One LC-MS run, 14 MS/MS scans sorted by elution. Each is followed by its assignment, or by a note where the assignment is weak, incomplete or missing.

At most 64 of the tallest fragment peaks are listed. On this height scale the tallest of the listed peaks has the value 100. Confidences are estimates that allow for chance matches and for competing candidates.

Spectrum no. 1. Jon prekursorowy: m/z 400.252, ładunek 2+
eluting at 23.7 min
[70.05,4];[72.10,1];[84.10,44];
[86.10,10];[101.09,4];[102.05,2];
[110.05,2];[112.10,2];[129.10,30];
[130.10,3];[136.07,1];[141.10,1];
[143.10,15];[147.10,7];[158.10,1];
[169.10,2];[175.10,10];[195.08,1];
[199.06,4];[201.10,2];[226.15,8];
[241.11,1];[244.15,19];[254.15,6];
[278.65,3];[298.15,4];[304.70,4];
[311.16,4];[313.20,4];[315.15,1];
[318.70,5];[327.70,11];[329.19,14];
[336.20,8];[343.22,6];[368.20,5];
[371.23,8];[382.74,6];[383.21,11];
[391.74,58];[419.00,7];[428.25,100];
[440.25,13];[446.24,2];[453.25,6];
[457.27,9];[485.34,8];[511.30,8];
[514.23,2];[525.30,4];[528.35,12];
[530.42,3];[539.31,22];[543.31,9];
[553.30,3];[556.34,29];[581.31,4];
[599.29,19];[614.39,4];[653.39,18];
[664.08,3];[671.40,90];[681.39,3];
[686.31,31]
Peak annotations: 485.34 (y4); 614.39 (y5); 671.40 (y6); 457.27 (b4); 556.34 (b5); 653.39 (b6); 169.10 (b2-NH3); 440.25 (b4-NH3); 539.31 (b5-NH3); 391.74 (precursor-NH3++); 371.23 (int(EK[Methyl]V)); 428.25 (int(GEK[Methyl]V)); 102.05 (immonium E)
Call: KGEK[Methyl]VPK
Assignment confidence: 0.90
Other candidates: none close
Chemical formula: C36H66N10O10; Share of listed intensity explained: 49%; Neutral mass: 798.489 Da

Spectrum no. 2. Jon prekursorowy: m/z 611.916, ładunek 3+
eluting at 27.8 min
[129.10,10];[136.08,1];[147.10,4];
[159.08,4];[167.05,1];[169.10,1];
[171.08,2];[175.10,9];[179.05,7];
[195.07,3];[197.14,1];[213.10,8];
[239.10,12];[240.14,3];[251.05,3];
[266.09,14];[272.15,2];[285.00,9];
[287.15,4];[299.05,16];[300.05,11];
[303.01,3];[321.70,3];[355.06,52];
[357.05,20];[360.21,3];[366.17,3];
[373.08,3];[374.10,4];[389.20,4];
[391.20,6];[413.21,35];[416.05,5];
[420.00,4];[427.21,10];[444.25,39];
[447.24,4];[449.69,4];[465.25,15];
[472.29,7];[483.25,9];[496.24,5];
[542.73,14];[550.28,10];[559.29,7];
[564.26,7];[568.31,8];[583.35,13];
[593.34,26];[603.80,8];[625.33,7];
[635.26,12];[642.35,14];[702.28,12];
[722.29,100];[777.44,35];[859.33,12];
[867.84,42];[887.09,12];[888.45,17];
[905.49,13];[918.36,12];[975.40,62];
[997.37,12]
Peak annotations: 391.20 (y3); 635.26 (y5); 722.29 (y6); 702.28 (y12++); 867.84 (y15++); 918.36 (b8); 975.40 (b9); 449.69 (y8-H2O++); 859.33 (y15-NH3++); 169.10 (b2-H2O)
Call: VSQ[Deamidated]DRDSEGHSEDSER
Assignment confidence: 0.80
Other candidates: something unlisted (0.20)
Neutral mass: 1832.726 Da

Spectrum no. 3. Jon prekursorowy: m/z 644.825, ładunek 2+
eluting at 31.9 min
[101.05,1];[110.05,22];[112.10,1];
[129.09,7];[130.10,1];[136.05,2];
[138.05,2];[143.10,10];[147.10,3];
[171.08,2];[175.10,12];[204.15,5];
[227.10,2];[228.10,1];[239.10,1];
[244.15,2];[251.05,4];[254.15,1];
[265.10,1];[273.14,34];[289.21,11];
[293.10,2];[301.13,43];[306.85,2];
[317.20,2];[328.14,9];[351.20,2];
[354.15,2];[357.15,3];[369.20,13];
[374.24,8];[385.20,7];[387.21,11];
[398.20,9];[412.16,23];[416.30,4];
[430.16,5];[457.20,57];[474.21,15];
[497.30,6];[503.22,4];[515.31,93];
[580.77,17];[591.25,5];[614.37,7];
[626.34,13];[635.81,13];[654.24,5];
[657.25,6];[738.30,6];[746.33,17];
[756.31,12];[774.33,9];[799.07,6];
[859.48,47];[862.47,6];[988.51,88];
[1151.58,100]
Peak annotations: 289.21 (y2); 515.31 (y4); 614.37 (y5); 859.48 (y8); 988.51 (y9); 1151.58 (y10); 301.13 (b2); 430.16 (b3); 774.33 (b7); 497.30 (y4-H2O); 412.16 (b3-H2O); 657.25 (b6-H2O); 756.31 (b7-H2O); 746.33 (a7); 635.81 (precursor-H2O++); 227.10 (int(PE)); 385.20 (int(STVP))
Call: HYEGSTVPEK[Methyl]K
Assignment confidence: 0.35
Other candidates: something unlisted (0.65)
Neutral mass: 1287.635 Da

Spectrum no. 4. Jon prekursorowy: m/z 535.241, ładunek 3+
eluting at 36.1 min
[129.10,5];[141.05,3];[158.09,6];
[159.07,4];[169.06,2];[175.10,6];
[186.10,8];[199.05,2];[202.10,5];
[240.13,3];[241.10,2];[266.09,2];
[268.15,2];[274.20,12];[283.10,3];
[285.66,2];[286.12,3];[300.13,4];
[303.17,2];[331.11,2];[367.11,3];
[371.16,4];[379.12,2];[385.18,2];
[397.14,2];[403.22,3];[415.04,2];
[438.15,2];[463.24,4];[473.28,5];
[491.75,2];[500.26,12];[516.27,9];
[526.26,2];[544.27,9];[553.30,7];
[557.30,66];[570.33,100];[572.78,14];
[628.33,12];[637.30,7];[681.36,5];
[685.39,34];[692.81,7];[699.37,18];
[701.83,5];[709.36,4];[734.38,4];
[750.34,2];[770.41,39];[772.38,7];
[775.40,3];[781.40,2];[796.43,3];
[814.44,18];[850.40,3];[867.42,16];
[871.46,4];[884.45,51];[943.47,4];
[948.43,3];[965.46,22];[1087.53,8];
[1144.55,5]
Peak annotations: 403.22 (y3); 557.30 (y5); 685.39 (y6); 814.44 (y7); 1087.53 (y9); 544.27 (y9++); 1144.55 (y10); 572.78 (y10++); 637.30 (y11++); 701.83 (y12++); 158.09 (y1-NH3); 796.43 (y7-H2O); 491.75 (y8-H2O++); 692.81 (y12-H2O++); 750.34 (y13-NH3++)
Call: SNEEGSE[Carbamidomethyl]EKGPEVR
Assignment confidence: 0.60
Other candidates: something unlisted (0.40)
Neutral mass: 1602.701 Da

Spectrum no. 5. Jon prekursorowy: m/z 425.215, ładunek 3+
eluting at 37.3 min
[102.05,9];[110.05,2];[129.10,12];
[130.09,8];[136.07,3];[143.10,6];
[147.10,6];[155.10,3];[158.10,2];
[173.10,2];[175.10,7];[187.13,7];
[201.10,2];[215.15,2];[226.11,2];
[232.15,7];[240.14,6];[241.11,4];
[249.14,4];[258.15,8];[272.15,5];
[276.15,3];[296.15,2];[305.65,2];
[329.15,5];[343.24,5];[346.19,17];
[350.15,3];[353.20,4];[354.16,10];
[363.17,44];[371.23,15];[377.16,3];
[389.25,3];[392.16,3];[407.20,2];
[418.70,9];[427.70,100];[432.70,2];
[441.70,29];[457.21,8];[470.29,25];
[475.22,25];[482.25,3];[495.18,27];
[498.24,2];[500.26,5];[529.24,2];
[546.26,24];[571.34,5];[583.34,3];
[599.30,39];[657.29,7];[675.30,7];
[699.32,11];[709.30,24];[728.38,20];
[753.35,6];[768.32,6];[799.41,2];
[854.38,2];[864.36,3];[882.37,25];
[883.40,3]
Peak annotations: 346.19 (y3); 475.22 (y4); 546.26 (y5); 675.30 (y6); 371.23 (b3); 470.29 (b4); 728.38 (b6); 799.41 (b7); 457.21 (y4-H2O); 529.24 (y5-NH3); 657.29 (y6-H2O); 329.15 (y6-H2O++)
Call: KE[Methyl]VVEEAENGR
Assignment confidence: 0.35
Other candidates: K[Methyl]EVVEEAENGR (0.20); something unlisted (0.45)
The fragments leave the site open.
Neutral mass: 1272.623 Da

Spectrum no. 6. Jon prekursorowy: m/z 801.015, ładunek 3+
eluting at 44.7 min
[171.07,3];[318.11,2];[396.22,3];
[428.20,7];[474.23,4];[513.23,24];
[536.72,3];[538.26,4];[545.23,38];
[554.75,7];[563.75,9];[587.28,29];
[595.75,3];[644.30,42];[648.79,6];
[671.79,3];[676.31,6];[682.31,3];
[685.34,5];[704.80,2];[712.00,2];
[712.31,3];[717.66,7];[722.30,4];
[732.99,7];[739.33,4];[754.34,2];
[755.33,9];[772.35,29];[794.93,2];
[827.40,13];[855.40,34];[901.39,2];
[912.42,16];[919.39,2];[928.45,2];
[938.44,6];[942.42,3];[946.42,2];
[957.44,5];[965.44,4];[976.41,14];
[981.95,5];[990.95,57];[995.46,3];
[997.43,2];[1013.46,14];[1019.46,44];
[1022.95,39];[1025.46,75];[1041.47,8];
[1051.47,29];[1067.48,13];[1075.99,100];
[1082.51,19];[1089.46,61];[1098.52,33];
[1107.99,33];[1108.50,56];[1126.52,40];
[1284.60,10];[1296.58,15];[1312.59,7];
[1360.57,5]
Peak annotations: 474.23 (y4); 587.28 (y5); 644.30 (y6); 772.35 (y7); 919.39 (y8); 976.41 (y9); 1089.46 (y10); 545.23 (y10++); 595.75 (y11++); 1360.57 (y13); 1022.95 (y20++); 1051.47 (y21++); 1107.99 (y22++); 1041.47 (b11); 1312.59 (b14); 754.34 (y7-H2O); 755.33 (y7-NH3); 912.42 (y9-CH4SO); 1025.46 (y10-CH4SO); 513.23 (y10-CH4SO++); 536.72 (y10-NH3++); 563.75 (y11-CH4SO++); 1296.58 (y13-CH4SO); 671.79 (y13-H2O++); 990.95 (y20-CH4SO++); 1019.46 (y21-CH4SO++); 1075.99 (y22-CH4SO++); 704.80 (b15-NH3++); 318.11 (int(P[Oxidation]GM[Oxidation])); 1108.50 (y22++ 13C)
Call: GEP[Oxidation]GP[Oxidation]GGRPGFP[Oxidation]GTP[Oxidation]GM[Oxidation]QGP[Oxidation]P[Oxidation]GER
Assignment confidence: 0.35
Other candidates: GEP[Oxidation]GPGGRP[Oxidation]GFP[Oxidation]GTP[Oxidation]GM[Oxidation]QGP[Oxidation]P[Oxidation]GER (0.35); something unlisted (0.30)
The fragments leave the site open.
Neutral mass: 2400.023 Da

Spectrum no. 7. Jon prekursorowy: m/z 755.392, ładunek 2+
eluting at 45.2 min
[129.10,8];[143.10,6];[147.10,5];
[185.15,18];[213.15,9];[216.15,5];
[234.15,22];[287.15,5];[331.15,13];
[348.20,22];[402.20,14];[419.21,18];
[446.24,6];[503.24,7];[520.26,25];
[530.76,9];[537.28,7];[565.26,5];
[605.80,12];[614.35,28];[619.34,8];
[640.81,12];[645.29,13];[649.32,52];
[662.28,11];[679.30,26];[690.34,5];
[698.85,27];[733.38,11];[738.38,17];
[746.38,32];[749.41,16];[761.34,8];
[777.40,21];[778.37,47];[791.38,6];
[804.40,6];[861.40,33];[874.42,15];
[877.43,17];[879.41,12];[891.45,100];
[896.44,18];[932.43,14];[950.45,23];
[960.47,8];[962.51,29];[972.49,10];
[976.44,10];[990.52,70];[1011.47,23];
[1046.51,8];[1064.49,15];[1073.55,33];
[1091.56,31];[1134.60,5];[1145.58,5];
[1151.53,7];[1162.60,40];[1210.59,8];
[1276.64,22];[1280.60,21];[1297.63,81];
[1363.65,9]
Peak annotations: 419.21 (y4); 520.26 (y5); 619.34 (y6); 733.38 (y7); 896.44 (y8); 1011.47 (y9); 1210.59 (y11); 605.80 (y11++); 1297.63 (y12); 649.32 (y12++); 698.85 (y13++); 614.35 (b6); 777.40 (b7); 891.45 (b8); 990.52 (b9); 1091.56 (b10); 1162.60 (b11); 1276.64 (b12); 1363.65 (b13); 402.20 (y4-NH3); 503.24 (y5-NH3); 879.41 (y8-NH3); 1280.60 (y12-NH3); 640.81 (y12-NH3++); 690.34 (y13-NH3++); 874.42 (b8-NH3); 972.49 (b9-H2O); 1073.55 (b10-H2O); 537.28 (b10-H2O++); 1145.58 (b11-NH3); 749.41 (a7); 962.51 (a9); 1134.60 (a11); 746.38 (precursor-H2O++)
Call: IVSGK[Methyl]DYNVTANSK
Assignment confidence: 0.85
Other candidates: something unlisted (0.15)
Chemical formula: C65H108N18O23; Share of listed intensity explained: 67%; Neutral mass: 1508.769 Da

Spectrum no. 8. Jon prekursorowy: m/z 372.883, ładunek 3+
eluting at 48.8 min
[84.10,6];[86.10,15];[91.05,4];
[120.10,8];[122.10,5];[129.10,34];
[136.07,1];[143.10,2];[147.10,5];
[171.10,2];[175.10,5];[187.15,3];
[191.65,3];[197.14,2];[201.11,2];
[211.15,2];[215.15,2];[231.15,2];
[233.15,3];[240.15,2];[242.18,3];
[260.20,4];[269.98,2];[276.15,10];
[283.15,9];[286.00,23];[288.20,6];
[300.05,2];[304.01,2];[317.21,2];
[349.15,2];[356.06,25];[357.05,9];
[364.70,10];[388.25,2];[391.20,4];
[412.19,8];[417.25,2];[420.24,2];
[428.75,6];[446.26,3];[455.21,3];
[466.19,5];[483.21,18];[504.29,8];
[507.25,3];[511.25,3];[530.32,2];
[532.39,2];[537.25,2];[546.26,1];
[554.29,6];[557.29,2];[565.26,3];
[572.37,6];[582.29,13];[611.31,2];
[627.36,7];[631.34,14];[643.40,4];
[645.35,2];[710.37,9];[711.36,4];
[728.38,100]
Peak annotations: none made
Call: unknown
Neutral mass: 1115.627 Da

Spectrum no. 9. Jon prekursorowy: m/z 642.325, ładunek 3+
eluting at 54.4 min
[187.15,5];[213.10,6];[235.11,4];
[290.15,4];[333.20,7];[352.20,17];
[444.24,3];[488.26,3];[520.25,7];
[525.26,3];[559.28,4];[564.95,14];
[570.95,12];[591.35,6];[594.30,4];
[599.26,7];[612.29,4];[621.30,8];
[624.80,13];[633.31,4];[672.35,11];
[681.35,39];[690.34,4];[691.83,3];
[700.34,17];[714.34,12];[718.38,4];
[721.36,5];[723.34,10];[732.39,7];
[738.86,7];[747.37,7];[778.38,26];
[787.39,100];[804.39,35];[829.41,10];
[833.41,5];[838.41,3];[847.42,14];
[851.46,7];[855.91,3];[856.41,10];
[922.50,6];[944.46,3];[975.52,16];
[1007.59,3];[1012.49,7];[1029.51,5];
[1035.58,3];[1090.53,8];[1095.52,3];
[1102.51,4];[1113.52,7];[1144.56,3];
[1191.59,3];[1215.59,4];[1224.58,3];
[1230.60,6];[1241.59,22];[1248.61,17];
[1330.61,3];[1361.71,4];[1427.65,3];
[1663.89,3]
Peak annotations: 333.20 (y2); 732.39 (y5); 847.42 (y6); 975.52 (y7); 488.26 (y7++); 1090.53 (y8); 1191.59 (y9); 1248.61 (y10); 624.80 (y10++); 1361.71 (y11); 681.35 (y11++); 738.86 (y12++); 787.39 (y13++); 855.91 (y14++); 570.95 (y14+++); 352.20 (b3); 829.41 (y6-H2O); 1230.60 (y10-H2O); 672.35 (y11-H2O++); 778.38 (y13-H2O++); 187.15 (a2); 599.26 (int(PDLGTD))
Call: TLHPDLGTDKDK[Methyl]EQWK
Assignment confidence: 0.55
Other candidates: TLHPDLGTDK[Methyl]DKEQWK (0.10); TLHPDLGTDKD[Methyl]KEQWK (0.05); TLHPDLGTDKDKE[Methyl]QWK (0.05); something unlisted (0.25)
The fragments leave the site open.
Neutral mass: 1923.953 Da

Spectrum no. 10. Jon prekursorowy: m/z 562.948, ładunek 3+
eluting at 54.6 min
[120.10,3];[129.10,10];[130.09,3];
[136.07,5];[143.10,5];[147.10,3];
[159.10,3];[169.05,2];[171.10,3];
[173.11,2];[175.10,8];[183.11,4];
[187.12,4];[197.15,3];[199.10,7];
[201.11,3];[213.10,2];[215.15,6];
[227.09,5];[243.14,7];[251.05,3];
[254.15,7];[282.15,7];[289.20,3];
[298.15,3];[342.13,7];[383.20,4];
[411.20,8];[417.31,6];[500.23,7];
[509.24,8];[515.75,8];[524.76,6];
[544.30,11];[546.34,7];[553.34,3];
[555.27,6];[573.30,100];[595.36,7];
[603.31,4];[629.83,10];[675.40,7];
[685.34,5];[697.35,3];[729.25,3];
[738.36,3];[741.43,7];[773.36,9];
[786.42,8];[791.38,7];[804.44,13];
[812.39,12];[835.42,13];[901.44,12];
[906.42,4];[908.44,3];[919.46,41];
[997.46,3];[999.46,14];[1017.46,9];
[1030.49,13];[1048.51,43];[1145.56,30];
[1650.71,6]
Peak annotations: 417.31 (y3); 675.40 (y5); 804.44 (y6); 919.46 (y7); 1048.51 (y8); 524.76 (y8++); 1145.56 (y9); 573.30 (y9++); 629.83 (y10++); 786.42 (y6-H2O); 901.44 (y7-H2O); 1030.49 (y8-H2O); 515.75 (y8-H2O++); 685.34 (y11-H2O++); 282.15 (b3-H2O); 342.13 (int(PED)); 729.25 (int(PEDEEE))
Call: EGLELPEDEEEK[Methyl]KK
Assignment confidence: 0.20
Other candidates: EGLELPEDEEEKK[Methyl]K (0.20); something unlisted (0.60)
The fragments leave the site open.
Neutral mass: 1685.822 Da

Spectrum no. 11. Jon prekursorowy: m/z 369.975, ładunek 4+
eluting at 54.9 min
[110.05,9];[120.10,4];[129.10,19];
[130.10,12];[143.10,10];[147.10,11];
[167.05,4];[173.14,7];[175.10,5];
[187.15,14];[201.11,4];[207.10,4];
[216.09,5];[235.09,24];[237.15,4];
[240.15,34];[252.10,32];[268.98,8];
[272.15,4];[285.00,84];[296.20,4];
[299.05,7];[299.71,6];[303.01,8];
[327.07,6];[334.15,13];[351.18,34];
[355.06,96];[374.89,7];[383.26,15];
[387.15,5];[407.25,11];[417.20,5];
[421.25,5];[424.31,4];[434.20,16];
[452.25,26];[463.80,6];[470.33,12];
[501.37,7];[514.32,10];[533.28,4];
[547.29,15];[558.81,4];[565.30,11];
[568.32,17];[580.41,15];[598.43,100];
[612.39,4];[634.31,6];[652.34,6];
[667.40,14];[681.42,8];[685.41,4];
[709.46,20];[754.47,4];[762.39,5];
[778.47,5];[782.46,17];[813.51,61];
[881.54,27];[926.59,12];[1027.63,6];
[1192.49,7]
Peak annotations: 501.37 (y4); 598.43 (y5); 813.51 (y7); 407.25 (y7++); 926.59 (y8); 463.80 (y8++); 1027.63 (y9); 514.32 (y9++); 351.18 (b3); 709.46 (y6-NH3); 334.15 (b3-NH3); 533.28 (b5-H2O)
Call: VNHVTLSQPK[Methyl]IVK
Assignment confidence: 0.35
Other candidates: something unlisted (0.65)
Neutral mass: 1475.871 Da

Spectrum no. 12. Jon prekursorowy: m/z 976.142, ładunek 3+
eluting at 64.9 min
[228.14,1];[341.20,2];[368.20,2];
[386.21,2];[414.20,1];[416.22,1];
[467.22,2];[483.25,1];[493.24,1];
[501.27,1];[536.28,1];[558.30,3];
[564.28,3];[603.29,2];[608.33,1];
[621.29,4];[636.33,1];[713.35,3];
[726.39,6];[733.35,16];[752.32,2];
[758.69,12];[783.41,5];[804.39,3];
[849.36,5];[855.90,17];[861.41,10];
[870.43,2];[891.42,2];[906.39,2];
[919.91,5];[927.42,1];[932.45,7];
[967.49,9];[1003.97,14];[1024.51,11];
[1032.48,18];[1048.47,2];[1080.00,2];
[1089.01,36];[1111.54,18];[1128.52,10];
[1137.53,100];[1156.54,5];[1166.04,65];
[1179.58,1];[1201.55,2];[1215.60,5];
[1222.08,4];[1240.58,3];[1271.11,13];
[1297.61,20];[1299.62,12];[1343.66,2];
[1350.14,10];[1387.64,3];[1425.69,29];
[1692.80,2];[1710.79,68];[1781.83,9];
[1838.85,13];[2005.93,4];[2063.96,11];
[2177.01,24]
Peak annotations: 414.20 (y6++); 1297.61 (y10); 1425.69 (y11); 713.35 (y11++); 870.43 (y14++); 1299.62 (b12)
Call: LC[Carbamidomethyl]TMPPVGTDLNTVKDQLNEM[Oxidation]KEFK with an M+2 precursor
Assignment confidence: 0.45
Other candidates: something unlisted (0.55)
Neutral mass: 2925.404 Da (M+2 peak)

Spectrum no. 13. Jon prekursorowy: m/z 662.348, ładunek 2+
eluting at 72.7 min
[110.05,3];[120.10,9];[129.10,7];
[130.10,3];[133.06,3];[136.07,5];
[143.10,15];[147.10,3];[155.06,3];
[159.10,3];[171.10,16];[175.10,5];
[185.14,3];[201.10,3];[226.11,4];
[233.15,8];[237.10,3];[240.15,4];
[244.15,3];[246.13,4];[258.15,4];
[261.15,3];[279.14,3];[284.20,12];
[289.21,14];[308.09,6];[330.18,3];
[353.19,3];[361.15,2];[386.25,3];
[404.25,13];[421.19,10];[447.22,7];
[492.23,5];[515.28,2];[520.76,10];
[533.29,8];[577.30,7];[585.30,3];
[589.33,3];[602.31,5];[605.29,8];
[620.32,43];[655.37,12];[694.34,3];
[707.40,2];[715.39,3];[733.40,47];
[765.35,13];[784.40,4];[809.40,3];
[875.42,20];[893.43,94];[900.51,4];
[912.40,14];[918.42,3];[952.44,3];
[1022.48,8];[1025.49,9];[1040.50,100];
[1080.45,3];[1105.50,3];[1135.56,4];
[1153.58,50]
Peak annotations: none made
Call: unassigned
Neutral mass: 1322.681 Da

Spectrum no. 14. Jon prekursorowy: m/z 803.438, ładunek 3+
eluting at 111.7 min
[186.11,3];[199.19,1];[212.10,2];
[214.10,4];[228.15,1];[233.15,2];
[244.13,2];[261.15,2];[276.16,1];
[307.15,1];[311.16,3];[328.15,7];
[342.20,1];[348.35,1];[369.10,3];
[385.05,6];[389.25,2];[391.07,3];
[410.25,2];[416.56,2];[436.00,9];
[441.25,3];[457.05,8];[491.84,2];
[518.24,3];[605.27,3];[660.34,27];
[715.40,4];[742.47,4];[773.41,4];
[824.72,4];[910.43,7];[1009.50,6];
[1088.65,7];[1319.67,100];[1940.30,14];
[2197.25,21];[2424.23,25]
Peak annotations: 518.24 (y4); 605.27 (y5); 910.43 (y7); 1009.50 (y8); 1319.67 (y11); 660.34 (y11++); 773.41 (y13++); 328.15 (b3); 441.25 (b4); 212.10 (int(PN)); 389.25 (int(IFK)); 715.40 (int(PNVVK[Methyl]Y))
Call: NVNIFKFIIPNVVK[Methyl]YSPNC[Carbamidomethyl]K
Assignment confidence: 0.40
Other candidates: something unlisted (0.60)
Neutral mass: 2407.292 Da

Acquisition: Source organism: Homo sapiens. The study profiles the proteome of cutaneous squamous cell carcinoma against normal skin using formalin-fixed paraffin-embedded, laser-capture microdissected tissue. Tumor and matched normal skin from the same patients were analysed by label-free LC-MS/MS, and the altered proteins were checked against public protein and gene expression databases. Recorded for this sample: material: skin tissue, formalin-fixed paraffin-embedded, laser-capture microdissected; clinical group: cutaneous squamous cell carcinoma tumor. Protease: trypsin. Analysis was carried out on LTQ Orbitrap.